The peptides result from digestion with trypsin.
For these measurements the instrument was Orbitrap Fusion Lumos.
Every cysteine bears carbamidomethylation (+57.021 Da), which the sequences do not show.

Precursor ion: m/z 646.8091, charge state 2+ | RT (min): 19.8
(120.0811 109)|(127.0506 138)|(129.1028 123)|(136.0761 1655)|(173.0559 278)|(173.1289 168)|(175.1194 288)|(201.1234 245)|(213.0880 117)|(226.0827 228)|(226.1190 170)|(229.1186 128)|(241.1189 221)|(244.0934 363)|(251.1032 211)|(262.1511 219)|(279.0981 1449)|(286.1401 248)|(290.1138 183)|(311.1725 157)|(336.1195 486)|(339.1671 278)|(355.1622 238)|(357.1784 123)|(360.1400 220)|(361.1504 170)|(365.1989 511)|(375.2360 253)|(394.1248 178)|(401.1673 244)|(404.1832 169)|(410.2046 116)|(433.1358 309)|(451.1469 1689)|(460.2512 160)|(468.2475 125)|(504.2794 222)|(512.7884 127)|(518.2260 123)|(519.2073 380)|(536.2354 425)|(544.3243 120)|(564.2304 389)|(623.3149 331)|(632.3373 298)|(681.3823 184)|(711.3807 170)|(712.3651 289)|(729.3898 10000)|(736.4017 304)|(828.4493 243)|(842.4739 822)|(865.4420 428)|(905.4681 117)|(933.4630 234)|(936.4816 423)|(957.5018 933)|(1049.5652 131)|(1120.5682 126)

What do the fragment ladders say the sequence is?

Neutral precursor mass: 1291.604 Da, from m/z 646.8091 at charge 2+.

y fragments, read from the C-terminus, starting with one water and one proton (19.018):
y1 175.1194: +156.1016 = R
y2 262.1511: +87.0317 = S
y3 375.2360: +113.0849 = L/I
y4 504.2794: +129.0434 = E
y5 632.3373: +128.0579 = Q
y6 729.3898: +97.0525 = P
y7 842.4739: +113.0841 = L/I
y8 957.5018: +115.0279 = D
y9 1120.5682: +163.0664 = Y
From the end of the y ladder to the whole peptide (MH+): 172.04 = possibly D + G

b fragments, read from the N-terminus, starting with one proton (1.007):
b2 173.0559: +172.0486 = possibly D + G
b3 336.1195: +163.0636 = Y
b4 451.1469: +115.0274 = D
b5 564.2304: +113.0835 = L/I

These singly charged ions give only part of the sequence: <gap 172.0486>YDLPQELSR. L is written for L/I.

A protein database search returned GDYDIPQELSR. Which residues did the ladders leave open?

- GD: calculated 172.048, observed 172.0486
Peptide mass: 1291.604 Da (calculated).

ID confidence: 99%
Assigned peaks: 175.12 (y1), 262.15 (y2), 375.24 (y3), 504.28 (y4), 632.34 (y5), 729.39 (y6), 365.20 (y6++), 842.47 (y7), 957.50 (y8), 1120.57 (y9), 173.06 (b2), 336.12 (b3), 451.15 (b4), 564.23 (b5), 711.38 (y6-H2O), 712.37 (y6-NH3), 433.14 (b4-H2O), 536.24 (a5), 173.13 (internal-LS-CO), 201.12 (internal-LS), 226.12 (internal-PQ), 229.12 (internal-DI), 251.10 (internal-DY-CO), 279.10 (internal-DY), 355.16 (internal-PQE), 394.12 (internal-DYD), 468.25 (internal-IPQE), 136.08 (imm(Y))